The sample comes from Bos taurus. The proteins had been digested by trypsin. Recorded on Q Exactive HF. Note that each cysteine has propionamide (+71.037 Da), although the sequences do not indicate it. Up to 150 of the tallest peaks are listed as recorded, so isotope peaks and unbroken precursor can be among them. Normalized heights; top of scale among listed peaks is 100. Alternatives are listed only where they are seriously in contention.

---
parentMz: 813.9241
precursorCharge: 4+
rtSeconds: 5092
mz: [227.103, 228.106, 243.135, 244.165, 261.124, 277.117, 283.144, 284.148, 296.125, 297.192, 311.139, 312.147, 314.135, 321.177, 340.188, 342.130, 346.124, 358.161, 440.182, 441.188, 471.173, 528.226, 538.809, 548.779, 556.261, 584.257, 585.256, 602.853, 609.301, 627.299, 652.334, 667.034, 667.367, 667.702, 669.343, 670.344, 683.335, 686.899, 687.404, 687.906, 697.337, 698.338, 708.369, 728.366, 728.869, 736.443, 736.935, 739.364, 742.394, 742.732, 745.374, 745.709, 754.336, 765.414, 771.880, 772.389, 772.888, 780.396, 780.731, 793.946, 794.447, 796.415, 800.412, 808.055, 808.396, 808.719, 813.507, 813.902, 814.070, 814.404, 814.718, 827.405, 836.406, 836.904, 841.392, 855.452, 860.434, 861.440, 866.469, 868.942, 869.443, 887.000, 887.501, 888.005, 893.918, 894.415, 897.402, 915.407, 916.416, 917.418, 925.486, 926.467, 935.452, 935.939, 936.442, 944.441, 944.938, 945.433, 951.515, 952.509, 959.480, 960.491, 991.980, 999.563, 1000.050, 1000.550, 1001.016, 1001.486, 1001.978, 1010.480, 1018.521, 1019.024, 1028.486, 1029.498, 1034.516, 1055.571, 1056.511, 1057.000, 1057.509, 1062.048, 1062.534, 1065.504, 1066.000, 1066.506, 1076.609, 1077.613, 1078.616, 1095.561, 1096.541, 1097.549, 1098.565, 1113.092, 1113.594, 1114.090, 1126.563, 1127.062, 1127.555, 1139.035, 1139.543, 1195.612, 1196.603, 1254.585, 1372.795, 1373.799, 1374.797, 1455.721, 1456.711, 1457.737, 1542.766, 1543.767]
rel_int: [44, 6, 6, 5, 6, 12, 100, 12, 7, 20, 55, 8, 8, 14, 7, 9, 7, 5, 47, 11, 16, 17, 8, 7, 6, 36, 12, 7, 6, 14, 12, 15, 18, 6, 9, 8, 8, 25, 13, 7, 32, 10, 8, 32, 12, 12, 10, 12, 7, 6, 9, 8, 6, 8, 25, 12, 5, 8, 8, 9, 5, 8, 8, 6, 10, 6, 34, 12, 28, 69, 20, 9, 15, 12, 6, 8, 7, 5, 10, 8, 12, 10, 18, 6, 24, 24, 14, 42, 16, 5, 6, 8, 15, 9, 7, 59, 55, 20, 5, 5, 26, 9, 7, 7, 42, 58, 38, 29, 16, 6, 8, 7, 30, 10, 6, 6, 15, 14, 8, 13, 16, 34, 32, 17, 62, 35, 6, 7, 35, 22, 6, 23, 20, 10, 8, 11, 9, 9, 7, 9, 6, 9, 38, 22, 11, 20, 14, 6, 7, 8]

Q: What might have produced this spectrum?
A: IPEDEIW(diox)LPEPESVDVPAKPITTTFLQR
ID confidence: 90%

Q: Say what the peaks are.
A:
| m/z | ion |
|---|---|
| 296.125 | internal PES-H2O |
| 297.192 | internal PAK |
| 314.135 | internal PES |
| 340.188 | b3 |
| 342.130 | internal PED |
| 358.161 | internal DEI |
| 471.173 | internal PEDE |
| 528.226 | internal PESVD |
| 538.809 | y9²⁺ |
| 556.261 | a5 |
| 584.257 | b5 |
| 585.256 | b5 isotope |
| 602.853 | y10²⁺ |
| 627.299 | internal PESVDV |
| 667.034 | y18³⁺ |
| 667.367 | y18³⁺ isotope |
| 667.702 | y18³⁺ 2nd isotope |
| 669.343 | a6 |
| 670.344 | a6 isotope |
| 686.899 | y12²⁺ |
| 687.404 | y12²⁺ isotope |
| 687.906 | y12²⁺ 2nd isotope |
| 697.337 | b6 |
| 698.338 | b6 isotope |
| 736.443 | y13²⁺ |
| 742.394 | y20³⁺ |
| 742.732 | y20³⁺ isotope |
| 765.414 | y6 |
| 793.946 | y14²⁺ |
| 794.447 | y14²⁺ isotope |
| 866.469 | y7 |
| 887.000 | y16²⁺ |
| 887.501 | y16²⁺ isotope |
| 888.005 | y16²⁺ 2nd isotope |
| 897.402 | b7-H2O |
| 915.407 | b7 |
| 916.416 | b7 isotope |
| 917.418 | b7 2nd isotope |
| 951.515 | y17²⁺ |
| 1000.050 | y18²⁺ |
| 1000.550 | y18²⁺ isotope |
| 1010.480 | b8-H2O |
| 1028.486 | b8 |
| 1029.498 | b8 isotope |
| 1055.571 | y19-H2O²⁺ |
| 1076.609 | y9 |
| 1077.613 | y9 isotope |
| 1078.616 | y9 2nd isotope |
| 1113.092 | y20²⁺ |
| 1113.594 | y20²⁺ isotope |
| 1114.090 | y20²⁺ 2nd isotope |
| 1254.585 | b10 |
| 1372.795 | y12 |
| 1373.799 | y12 isotope |
| 1374.797 | y12 2nd isotope |